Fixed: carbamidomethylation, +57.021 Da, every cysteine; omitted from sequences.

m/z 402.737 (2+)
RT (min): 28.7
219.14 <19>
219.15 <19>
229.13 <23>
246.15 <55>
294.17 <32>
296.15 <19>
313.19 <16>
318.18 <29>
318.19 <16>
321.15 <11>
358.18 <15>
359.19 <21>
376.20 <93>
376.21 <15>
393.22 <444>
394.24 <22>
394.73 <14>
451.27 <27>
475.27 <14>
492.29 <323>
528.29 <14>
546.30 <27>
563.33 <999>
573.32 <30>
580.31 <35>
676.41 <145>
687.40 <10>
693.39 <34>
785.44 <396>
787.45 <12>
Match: QLAVFAR
Est. probability: 0.99
Alternatives: none
Modified residues: none
Monoisotopic mass: 803.4654 Da
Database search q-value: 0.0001
Neutral mass: 803.459 Da
Cleavage: one end was not made by the enzyme
Annotated peaks: 246.15 y2+; 393.22 y3+; 492.29 y4+; 563.33 y5+; 676.41 y6+; 313.19 b3+; 229.13 y2-NH3+; 376.20 y3-NH3+; 475.27 y4-NH3+; 546.30 y5-NH3+; 394.24 b4-H2O+; 318.18 int. AVF

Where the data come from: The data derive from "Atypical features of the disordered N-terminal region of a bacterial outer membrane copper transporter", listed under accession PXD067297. The sample was prepared from Caulobacter vibrioides NA1000. Proteins were subjected to digestion with trypsin. The spectra were recorded on timsTOF Pro.